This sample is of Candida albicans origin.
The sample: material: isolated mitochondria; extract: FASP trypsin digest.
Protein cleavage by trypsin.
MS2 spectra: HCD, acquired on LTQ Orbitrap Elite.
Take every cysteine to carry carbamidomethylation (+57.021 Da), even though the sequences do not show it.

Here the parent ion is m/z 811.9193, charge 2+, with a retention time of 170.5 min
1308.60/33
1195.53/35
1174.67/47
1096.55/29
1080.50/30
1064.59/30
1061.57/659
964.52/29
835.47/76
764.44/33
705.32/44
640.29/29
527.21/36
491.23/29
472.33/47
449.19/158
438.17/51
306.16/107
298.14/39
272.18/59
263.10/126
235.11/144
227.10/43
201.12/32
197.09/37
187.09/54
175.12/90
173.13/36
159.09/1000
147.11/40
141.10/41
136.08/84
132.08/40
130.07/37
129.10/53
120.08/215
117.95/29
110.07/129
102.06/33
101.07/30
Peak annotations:
* 175.12 = y1
* 472.33 = y4
* 764.44 = y6
* 835.47 = y7
* 964.52 = y8
* 1061.57 = y9
* 263.10 = b2
* 449.19 = b3
* 235.11 = a2
* 227.10 = internal-PE
* 298.14 = internal-PEA
* 102.06 = immonium E
* 120.08 = immonium F
* 136.08 = immonium Y
* 159.09 = immonium W
Interpretation: DFWIPEAYEALIR, firm
Calculated monoisotopic mass: 1621.8140 Da | Explained intensity: 71% | Bond coverage: 8 of 12 | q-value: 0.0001 | Observed mass: 1621.824 Da